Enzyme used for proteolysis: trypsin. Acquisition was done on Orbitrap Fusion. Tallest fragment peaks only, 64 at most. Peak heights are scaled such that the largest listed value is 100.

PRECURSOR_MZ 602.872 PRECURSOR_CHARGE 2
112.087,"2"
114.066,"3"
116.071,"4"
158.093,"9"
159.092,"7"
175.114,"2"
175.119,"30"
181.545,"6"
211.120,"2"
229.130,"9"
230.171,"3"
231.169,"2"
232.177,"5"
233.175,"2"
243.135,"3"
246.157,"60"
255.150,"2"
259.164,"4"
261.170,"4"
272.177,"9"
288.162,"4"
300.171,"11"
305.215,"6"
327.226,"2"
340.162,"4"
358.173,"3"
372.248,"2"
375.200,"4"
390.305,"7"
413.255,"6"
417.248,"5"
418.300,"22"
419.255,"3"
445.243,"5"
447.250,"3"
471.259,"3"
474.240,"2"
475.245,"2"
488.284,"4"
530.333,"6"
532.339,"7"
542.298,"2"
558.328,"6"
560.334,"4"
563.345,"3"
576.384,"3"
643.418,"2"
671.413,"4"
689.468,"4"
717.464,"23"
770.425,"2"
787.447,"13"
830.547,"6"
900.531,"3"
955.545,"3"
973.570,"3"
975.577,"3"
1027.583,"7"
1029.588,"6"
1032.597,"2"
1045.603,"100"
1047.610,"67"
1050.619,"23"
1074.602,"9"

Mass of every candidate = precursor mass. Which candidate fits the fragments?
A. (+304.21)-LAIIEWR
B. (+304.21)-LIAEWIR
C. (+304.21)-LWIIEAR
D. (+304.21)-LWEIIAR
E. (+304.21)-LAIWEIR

Choice C, (+304.21)-LWIIEAR. b and y ions matched in the spectrum: 3 for A, 3 for B, 8 for C, 4 for D and 4 for E.

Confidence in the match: highly likely, 95%
Peak identities: {"y1": 175.119, "y2": 246.157, "y3": 375.200, "y4": 488.284, "y6": 787.447, "b1": 418.300, "b3": 717.464, "b4": 830.547, "y1-NH3": 158.093, "y2-NH3": 229.130, "y3-NH3": 358.173, "y4-NH3": 471.259, "y6-NH3": 770.425, "a1": 390.305, "a2": 576.384, "a3": 689.468, "internal-WII": 413.255, "internal-WIIE": 542.298, "R-NH3 immonium": 112.087, "W immonium": 159.092, "tag ion": 305.215}